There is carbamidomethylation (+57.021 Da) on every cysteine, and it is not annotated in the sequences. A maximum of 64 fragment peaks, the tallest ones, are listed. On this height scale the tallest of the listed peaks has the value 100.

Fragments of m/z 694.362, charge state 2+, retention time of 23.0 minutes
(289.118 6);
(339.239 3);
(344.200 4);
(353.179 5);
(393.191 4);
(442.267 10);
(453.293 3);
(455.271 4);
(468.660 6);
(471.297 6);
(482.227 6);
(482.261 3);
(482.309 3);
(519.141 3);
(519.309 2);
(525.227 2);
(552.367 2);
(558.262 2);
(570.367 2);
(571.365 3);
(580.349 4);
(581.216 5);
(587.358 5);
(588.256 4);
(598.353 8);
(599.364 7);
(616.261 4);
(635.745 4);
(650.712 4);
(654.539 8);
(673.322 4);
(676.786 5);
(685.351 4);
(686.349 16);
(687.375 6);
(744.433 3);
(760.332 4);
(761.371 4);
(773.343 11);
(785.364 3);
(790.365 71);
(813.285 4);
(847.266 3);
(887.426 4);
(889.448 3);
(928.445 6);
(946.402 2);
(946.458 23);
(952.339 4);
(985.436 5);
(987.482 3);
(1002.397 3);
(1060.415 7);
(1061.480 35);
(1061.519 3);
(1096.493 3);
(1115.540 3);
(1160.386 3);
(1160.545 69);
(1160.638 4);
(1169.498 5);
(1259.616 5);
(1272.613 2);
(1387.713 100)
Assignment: KVVDGVPHYMSR
Conf.: very strong
Modifications: none
Molecular formula: C61H98N18O17S
Share of listed intensity explained: 63%
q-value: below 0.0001
Observed mass: 1386.709 Da
Peak annotations: 393.191 is y3; 442.267 is b4; 482.261 is b5-17; 580.349 is b6-18; 598.353 is b6; 685.351 is precursor-18^2+; 773.343 is y6-17; 790.365 is y6; 928.445 is y8-18; 946.458 is y8; 1061.480 is y9; 1160.545 is y10; 1259.616 is y11; 1387.713 is precursor

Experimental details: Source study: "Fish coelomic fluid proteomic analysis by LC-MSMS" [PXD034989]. The proteins had been digested by trypsin. The instrument used was timsTOF Pro.